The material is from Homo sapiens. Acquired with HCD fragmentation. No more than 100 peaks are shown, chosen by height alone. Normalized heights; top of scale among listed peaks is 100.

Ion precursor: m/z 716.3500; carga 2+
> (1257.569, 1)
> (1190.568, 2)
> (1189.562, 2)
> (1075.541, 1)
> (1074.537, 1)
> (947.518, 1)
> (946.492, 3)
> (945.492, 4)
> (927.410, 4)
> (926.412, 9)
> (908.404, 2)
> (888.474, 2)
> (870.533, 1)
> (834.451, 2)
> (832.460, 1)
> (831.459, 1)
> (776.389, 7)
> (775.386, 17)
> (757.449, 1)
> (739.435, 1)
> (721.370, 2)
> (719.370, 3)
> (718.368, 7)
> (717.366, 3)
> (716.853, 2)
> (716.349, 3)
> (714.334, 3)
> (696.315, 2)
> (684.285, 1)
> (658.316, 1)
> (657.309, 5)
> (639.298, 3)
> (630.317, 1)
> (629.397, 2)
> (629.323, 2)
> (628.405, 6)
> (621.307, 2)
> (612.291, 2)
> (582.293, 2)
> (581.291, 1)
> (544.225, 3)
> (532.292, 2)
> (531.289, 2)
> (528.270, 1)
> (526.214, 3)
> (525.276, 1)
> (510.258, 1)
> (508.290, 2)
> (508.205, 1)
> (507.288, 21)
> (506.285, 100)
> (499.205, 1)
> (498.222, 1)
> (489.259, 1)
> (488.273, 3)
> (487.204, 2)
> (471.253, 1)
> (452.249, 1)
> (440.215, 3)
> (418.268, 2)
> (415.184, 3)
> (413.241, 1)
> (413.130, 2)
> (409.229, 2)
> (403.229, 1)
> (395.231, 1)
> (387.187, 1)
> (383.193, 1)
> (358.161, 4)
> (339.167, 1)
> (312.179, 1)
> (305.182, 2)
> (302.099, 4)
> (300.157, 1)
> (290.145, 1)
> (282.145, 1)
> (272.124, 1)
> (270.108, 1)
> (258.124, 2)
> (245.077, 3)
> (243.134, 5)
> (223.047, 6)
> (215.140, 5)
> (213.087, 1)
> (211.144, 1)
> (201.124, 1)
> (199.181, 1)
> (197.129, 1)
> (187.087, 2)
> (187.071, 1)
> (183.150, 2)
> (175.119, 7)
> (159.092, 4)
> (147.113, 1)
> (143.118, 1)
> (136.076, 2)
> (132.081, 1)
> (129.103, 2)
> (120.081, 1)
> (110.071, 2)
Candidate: LEDEGLGPDPPHR, probability 99%
Modifications: none | Intensity explained: 74% | Cleavages seen: 11 of 12 | Protein match: Disabled homolog 2-interacting protein (DAB2IP, Q5VWQ8) | Taxon: Homo sapiens | Observed mass: 1430.685 Da
What each peak is:
- 110.071: imm(H)
- 175.119: y1
- 187.071: internal-EG
- 213.087: internal-PD
- 215.140: a2
- 243.134: b2
- 245.077: internal-ED
- 270.108: internal-GPD
- 282.145: internal-EGL-18
- 300.157: internal-EGL
- 302.099: internal-DEG
- 312.179: y2
- 358.161: b3
- 383.193: internal-LGPD
- 409.229: y3
- 415.184: internal-DEGL
- 487.204: b4
- 488.273: y4-18
- 489.259: y4-17
- 506.285: y4
- 507.288: y4 isotope
- 508.290: y4 2nd isotope
- 526.214: b5-18
- 544.225: b5
- 621.307: y5
- 639.298: b6-18
- 657.309: b6
- 658.316: b6 isotope
- 696.315: b7-18
- 714.334: b7
- 716.349: precursor^2+
- 716.853: precursor^2+ isotope
- 718.368: y6
- 719.370: y6 isotope
- 775.386: y7
- 776.389: y7 isotope
- 888.474: y8
- 908.404: b9-18
- 926.412: b9
- 927.410: b9 isotope
- 945.492: y9
- 946.492: y9 isotope
- 1074.537: y10
- 1075.541: y10 isotope
- 1189.562: y11
- 1190.568: y11 isotope
- 1257.569: b12